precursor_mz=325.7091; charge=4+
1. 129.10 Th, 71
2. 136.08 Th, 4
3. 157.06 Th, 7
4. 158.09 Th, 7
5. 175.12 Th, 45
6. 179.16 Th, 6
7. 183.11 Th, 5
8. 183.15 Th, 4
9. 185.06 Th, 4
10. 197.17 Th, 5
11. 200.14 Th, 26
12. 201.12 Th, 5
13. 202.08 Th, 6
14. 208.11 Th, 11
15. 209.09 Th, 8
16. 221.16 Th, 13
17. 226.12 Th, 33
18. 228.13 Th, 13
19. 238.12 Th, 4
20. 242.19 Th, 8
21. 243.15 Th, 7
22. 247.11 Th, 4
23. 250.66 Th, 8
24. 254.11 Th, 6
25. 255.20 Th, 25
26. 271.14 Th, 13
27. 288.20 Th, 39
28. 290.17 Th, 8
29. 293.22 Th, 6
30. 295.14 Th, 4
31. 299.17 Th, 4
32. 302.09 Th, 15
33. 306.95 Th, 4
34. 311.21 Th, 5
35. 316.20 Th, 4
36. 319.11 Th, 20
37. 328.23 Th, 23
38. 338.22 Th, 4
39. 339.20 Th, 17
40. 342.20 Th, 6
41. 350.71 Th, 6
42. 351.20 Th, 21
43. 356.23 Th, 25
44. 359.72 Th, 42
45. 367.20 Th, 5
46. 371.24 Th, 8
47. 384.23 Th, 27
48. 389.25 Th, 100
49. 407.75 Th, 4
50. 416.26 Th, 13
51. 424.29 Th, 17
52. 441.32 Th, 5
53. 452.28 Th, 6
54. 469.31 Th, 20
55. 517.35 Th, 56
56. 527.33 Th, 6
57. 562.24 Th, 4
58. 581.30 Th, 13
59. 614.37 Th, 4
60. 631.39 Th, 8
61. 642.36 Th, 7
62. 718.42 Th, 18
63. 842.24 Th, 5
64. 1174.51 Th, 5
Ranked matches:
1. IKNILSNKTLR (very strong)
Modifications: none; Elemental formula: C57H106N18O16; Calculated mass: 1298.8034 Da; Precursor mass error: +3.0 ppm; Backbone bonds with an ion: 9 of 10; Species: Homo sapiens; Precursor neutral mass: 1298.807 Da; Order taken from the database: I1-K2
Marked peaks: 158.09 y1-NH3, 175.12 y1, 183.11 int LS-H2O, 200.14 int NI-CO, 201.12 int LS, 202.08 int SN, 228.13 int NI, 242.19 b2, 243.15 int KN, 250.66 y4-NH3²⁺, 288.20 y2, 316.20 y5²⁺, 328.23 a3, 338.22 b3-H2O, 339.20 b3-NH3, 350.71 y6-H2O²⁺, 351.20 y6-NH3²⁺, 356.23 b3, 359.72 y6²⁺, 371.24 y3-H2O, 389.25 y3, 407.75 y7-NH3²⁺, 416.26 y7²⁺, 441.32 a4, 452.28 b4-NH3, 469.31 b4, 517.35 y4, 614.37 y5-NH3, 631.39 y5, 718.42 y6

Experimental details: Sample source (organism): Homo sapiens. For digestion, trypsin was used. The data were collected using HCD fragmentation.